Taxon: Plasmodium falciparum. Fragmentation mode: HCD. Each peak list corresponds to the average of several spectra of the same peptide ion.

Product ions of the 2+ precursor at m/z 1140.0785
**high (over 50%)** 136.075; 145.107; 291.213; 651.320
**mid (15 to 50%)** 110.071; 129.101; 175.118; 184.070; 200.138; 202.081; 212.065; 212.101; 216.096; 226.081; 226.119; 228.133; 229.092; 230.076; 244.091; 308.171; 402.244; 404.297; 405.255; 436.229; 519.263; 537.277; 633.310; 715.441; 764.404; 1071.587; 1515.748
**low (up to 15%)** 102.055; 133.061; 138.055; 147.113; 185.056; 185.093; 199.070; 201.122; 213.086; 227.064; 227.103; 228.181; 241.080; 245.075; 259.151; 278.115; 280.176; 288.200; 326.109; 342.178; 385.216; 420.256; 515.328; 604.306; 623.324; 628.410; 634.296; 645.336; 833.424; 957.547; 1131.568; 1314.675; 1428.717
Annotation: y1 +R = 175.118 | y2 +I = 288.200 | y3 +N = 402.244 | y4 +L = 515.328 | y5 +L = 628.410 | y6 +S = 715.441 | y8 +NQ = 957.547 | y9 +N = 1071.587 | y11 +NE = 1314.675 | y12 +N = 1428.717 | y13 +S = 1515.748 | b1 +[iTRAQ4plex]-Y = 308.171 | b2 +Q = 436.229 | b3 +T = 537.277 | b4 +N = 651.320 | b5 +I = 764.404 | y3-NH3 = 385.216 | b3-H2O = 519.263 | b4-H2O = 633.310 | b4-NH3 = 634.296 | b6-H2O = 833.424 | a1 = 280.176 | a4 = 623.324 | prec-NH3++ = 1131.568 | int. SN-H2O = 184.070 | int. NI-CO = 200.138 | int. IS = 201.122 | int. SN = 202.081 | int. TN = 216.096 | int. NE-H2O = 226.081 | int. NI = 228.133 | int. NN = 229.092 | int. NE = 244.091 | imm. E = 102.055 | imm. Y = 136.075 | whole tag = 145.107
Putative peptide: [iTRAQ4plex]-YQTNISNNENNQSLLNIR
Certainty: high
Theoretical neutral mass: 2278.1424 Da; Intensity explained: 64%; Backbone bonds with an ion: 15 of 17